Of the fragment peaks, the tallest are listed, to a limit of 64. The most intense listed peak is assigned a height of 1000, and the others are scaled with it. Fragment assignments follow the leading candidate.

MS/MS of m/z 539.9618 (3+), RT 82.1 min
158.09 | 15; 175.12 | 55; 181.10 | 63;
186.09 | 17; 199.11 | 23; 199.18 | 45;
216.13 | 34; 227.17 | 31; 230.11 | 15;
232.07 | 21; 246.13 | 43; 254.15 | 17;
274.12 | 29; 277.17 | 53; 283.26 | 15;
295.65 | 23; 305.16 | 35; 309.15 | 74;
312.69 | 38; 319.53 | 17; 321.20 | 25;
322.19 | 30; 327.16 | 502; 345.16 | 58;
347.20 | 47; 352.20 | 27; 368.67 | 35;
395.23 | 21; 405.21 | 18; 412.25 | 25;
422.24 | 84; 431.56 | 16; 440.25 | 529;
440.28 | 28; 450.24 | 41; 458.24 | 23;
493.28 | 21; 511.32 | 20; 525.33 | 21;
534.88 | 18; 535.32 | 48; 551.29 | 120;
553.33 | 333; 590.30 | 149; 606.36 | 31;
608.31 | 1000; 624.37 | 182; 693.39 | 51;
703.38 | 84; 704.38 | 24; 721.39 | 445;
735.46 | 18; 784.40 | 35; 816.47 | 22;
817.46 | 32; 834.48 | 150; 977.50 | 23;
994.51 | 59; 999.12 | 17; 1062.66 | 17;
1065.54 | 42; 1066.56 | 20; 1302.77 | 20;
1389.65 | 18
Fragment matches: y1 +R (175.12); y2 +F (322.19); y3 +Q (450.24); y4 +T (551.29); y5 +G (608.31); y6 +I (721.39); y7 +L (834.48); y8 +C[Carbamidomethyl] (994.51); y9 +A (1065.54); b2 +[Acetyl]-VG (199.11); b3 +Q (327.16); b4 +L (440.25); b5 +L (553.33); b6 +A (624.37); b7 +C[Carbamidomethyl] (784.40); y1-17 (158.09); y2-17 (305.16); y5-18 (590.30); y5-18^2+ (295.65); y6-18 (703.38); y6-18^2+ (352.20); y7-18 (816.47); b2-18 (181.10); b3-18 (309.15); b4-18 (422.24); b5-18 (535.32); b6-18 (606.36); a4 (412.25); a5 (525.33); int GQ (186.09); int LL-28 (199.18); int LL (227.17); int TQ (230.11); int AC[Carbamidomethyl] (232.07); int C[Carbamidomethyl]L-28 (246.13); int C[Carbamidomethyl]L (274.12); int LAC[Carbamidomethyl] (345.16); int LLAC[Carbamidomethyl] (458.24)
Plausible peptides:
1. [Acetyl]-VGQLLAC[Carbamidomethyl]LIGTQFR (prob. 0.85)
Modifications: acetylation on the N-terminus and carbamidomethylation on C7 | Chemical formula: C72H120N20O20S | Error: -4.5 ppm | Intensity explained: 87% | Cleavages seen: 12 of 13 | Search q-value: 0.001 | Source protein: Myeloperoxidase (Mpo, P11247) | Taxon: Mus musculus

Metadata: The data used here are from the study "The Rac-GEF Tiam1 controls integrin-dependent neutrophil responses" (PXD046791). Sample origin: Mus musculus. Sample conditions: material: neutrophils; treatment: fMLP; bait GST-Rac1-G15A; extract: GST-Rac1-G15A pull-down, high-pH reversed-phase fractions. Digestion of the proteins employed trypsin. The instrument was Orbitrap Fusion Lumos, and the fragmentation method was HCD.